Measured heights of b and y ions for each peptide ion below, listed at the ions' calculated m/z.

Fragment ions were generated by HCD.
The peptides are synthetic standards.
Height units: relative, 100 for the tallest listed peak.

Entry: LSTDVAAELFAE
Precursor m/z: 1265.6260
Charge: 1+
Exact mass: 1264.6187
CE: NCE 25
|#|m/z|intensidad|asignación|
|---:|---:|---:|---:|
|1|366.1660|7|y3+|
|2|417.1980|5|b4+|
|3|479.2500|3|y4+|
|4|516.2664|12|b5+|
|5|587.3035|21|b6+|
|6|608.2926|5|y5+|
|7|658.3406|30|b7+|
|8|679.3297|11|y6+|
|9|750.3668|8|y7+|
|10|787.3832|100|b8+|
|11|900.4673|76|b9+|
|12|1047.5356|42|b10+|
|13|1118.5729|23|b11+|

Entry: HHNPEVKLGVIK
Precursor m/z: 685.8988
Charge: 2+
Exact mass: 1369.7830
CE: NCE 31
|#|m/z|intensidad|asignación|
|---:|---:|---:|---:|
|1|147.1128|10|y1+|
|2|260.1969|16|y2+|
|3|275.1251|100|b2+|
|4|359.2653|1|y3+|
|5|389.1680|28|b3+|
|6|416.2867|10|y4+|
|7|421.7170|1|b7++|
|8|478.2591|3|b8++|
|9|491.8184|2|y9++|
|10|506.7698|5|b9++|
|11|529.3708|11|y5+|
|12|548.8398|6|y10++|
|13|556.3040|13|b10++|
|14|612.8460|11|b11++|
|15|615.2634|5|b5+|
|16|617.3693|63|y11++|
|17|657.4658|7|y6+|
|18|714.3318|15|b6+|
|19|756.5342|6|y7+|
|20|842.4268|5|b7+|
|21|885.5768|3|y8+|
|22|955.5108|2|b8+|
|23|982.6295|77|y9+|
|24|1012.5323|3|b9+|
|25|1096.6725|71|y10+|
|26|1111.6007|8|b10+|
|27|1224.6848|2|b11+|
|28|1233.7313|6|y11+|

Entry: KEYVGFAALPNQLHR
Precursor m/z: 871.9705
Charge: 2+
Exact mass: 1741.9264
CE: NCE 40
|#|m/z|intensidad|asignación|
|---:|---:|---:|---:|
|1|175.1190|81|y1+|
|2|258.1448|32|b2+|
|3|312.1779|25|y2+|
|4|421.2082|30|b3+|
|5|425.2619|18|y3+|
|6|520.2766|10|b4+|
|7|553.3205|10|y4+|
|8|577.2980|5|b5+|
|9|667.3634|4|y5+|
|10|724.3665|4|b6+|
|11|764.4162|100|y6+|
|12|795.4036|4|b7+|
|13|877.5002|25|y7+|
|14|948.5374|44|y8+|
|15|1019.5745|46|y9+|
|16|1166.6429|20|y10+|
|17|1223.6643|74|y11+|
|18|1322.7328|15|y12+|
|19|1485.7961|4|y13+|

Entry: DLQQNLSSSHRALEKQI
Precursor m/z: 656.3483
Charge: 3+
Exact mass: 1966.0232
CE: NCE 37
|#|m/z|intensidad|asignación|
|---:|---:|---:|---:|
|1|132.1019|18|y1+|
|2|229.1183|100|b2+|
|3|260.1605|41|y2+|
|4|357.1768|41|b3+|
|5|388.2554|41|y3+|
|6|485.2354|12|b4+|
|7|517.2980|12|y4+|
|8|541.3093|12|y9++|
|9|584.8253|24|y10++|
|10|599.2784|6|b5+|
|11|628.3413|71|y11++|
|12|684.8834|35|y12++|
|13|701.4192|6|y6+|
|14|712.3624|6|b6+|
|15|741.9048|47|y13++|
|16|805.9341|35|y14++|
|17|857.5203|18|y7+|
|18|869.9634|12|y15++|
|19|994.5792|12|y8+|
|20|1081.6113|18|y9+|
|21|1168.6433|18|y10+|
|22|1255.6753|41|y11+|
|23|1368.7594|12|y12+|

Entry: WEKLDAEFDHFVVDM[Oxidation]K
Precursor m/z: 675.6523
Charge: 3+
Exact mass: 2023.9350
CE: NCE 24
|#|m/z|intensidad|asignación|
|---:|---:|---:|---:|
|1|147.1128|8|y1+|
|2|294.1482|100|y2+|
|3|316.1292|30|b2+|
|4|409.1751|9|y3+|
|5|444.2242|3|b3+|
|6|446.2233|14|y7++|
|7|503.7368|3|y8++|
|8|508.2436|9|y4+|
|9|557.3082|9|b4+|
|10|577.2710|12|y9++|
|11|607.3120|16|y5+|
|12|636.2882|22|b10++|
|13|672.3351|10|b5+|
|14|677.3108|12|y11++|
|15|709.8224|14|b11++|
|16|734.8243|20|y12++|
|17|754.3804|16|y6+|
|18|759.3566|20|b12++|
|19|791.3663|34|y13++|
|20|808.8908|8|b13++|
|21|855.4138|62|y14++|
|22|866.4043|92|b14++|
|23|872.4149|10|b7+|
|24|919.9351|16|y15++|
|25|939.9220|9|b15++|
|26|1134.5103|9|b9+|